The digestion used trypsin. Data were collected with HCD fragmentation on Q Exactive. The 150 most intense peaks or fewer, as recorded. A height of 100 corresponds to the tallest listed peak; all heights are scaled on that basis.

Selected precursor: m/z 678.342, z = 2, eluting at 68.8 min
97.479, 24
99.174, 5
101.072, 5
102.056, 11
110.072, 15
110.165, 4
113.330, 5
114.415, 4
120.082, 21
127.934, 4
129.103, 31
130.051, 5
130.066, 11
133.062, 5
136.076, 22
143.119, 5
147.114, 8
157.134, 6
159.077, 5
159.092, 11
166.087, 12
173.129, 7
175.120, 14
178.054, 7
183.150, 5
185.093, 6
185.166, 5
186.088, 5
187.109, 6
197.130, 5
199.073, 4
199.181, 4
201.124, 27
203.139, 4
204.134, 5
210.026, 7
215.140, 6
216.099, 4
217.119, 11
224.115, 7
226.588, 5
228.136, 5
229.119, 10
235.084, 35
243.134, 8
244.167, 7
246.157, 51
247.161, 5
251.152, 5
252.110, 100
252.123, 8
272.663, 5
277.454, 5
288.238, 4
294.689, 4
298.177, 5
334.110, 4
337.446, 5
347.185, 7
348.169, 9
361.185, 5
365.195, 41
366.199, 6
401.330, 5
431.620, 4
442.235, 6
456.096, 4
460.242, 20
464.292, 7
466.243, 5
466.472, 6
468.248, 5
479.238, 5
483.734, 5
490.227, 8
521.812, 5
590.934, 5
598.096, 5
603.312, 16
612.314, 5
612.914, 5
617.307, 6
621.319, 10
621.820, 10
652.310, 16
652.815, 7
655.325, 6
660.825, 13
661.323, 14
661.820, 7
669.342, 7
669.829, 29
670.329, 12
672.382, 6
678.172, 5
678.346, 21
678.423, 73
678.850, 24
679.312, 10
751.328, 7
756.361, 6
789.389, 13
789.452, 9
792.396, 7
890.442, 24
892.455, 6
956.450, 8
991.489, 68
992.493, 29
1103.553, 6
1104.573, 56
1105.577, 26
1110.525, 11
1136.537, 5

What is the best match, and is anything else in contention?
NHLTTWLEDAR - 99%

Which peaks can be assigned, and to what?
175.120 y1, 246.157 y2, 361.185 y3, 490.227 y4, 603.312 y5, 789.389 y6, 890.442 y7, 991.489 y8, 1104.573 y9, 621.319 y10++, 252.110 b2, 365.195 b3, 466.243 b4, 1110.525 b9, 612.314 y10-H2O++, 235.084 b2-NH3, 347.185 b3-H2O, 348.169 b3-NH3, 224.115 a2, 669.342 precursor-H2O++, 669.829 precursor-NH3++, 678.346 precursor++, 197.130 internal LT-H2O, 215.140 internal LT, 243.134 internal LE, 251.152 internal HL, 102.056 E immonium, 110.072 H immonium, 159.092 W immonium, 247.161 y2 13C, 366.199 b3 13C, 621.820 y10++ 13C, 670.329 precursor-NH3++ 13C, 678.850 precursor++ 13C, 992.493 y8 13C, 1105.577 y9 13C

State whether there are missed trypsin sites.
None present.

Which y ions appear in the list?
y1, y2, y3, y4, y5, y6, y7, y8, y9 and y10.

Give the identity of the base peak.
m/z 252.110 = b2; the first 2 residues (NH), charge 1+.